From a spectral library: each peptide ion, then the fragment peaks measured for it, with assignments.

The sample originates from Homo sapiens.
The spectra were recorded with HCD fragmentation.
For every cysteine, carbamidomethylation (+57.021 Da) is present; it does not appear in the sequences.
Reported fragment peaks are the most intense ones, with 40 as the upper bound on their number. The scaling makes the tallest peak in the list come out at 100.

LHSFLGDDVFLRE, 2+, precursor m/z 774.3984
101.071   4, 102.055   4 [imm E]
110.072   37 [imm H], 120.081   24 [imm F]
129.102   9, 130.086   5
136.076   18, 147.113   9
159.092   6, 166.061   29
178.134   9, 201.123   4
212.103   3, 213.088   3
223.155   18 [a2], 225.098   10 [internal-HS]
234.124   27, 244.165   4
251.150   100 [b2], 320.172   13 [b3-H2O]
338.182   21 [b3], 467.239   7 [b4-H2O]
485.250   6 [b4], 564.312   4 [y4]
598.337   6 [b5], 663.383   15 [y5]
708.847   11 [y12-H2O^2+], 717.855   19 [y12^2+]
723.346   4, 756.882   9
765.392   13 [precursor-H2O^2+], 778.409   15 [y6]
893.434   5 [y7], 950.457   33 [y8]
966.474   5 [b9-H2O], 975.476   4
1063.541   18 [y9], 1210.610   26 [y10]
1279.638   7 [y11-H2O], 1297.642   69 [y11]
Reliability: near certain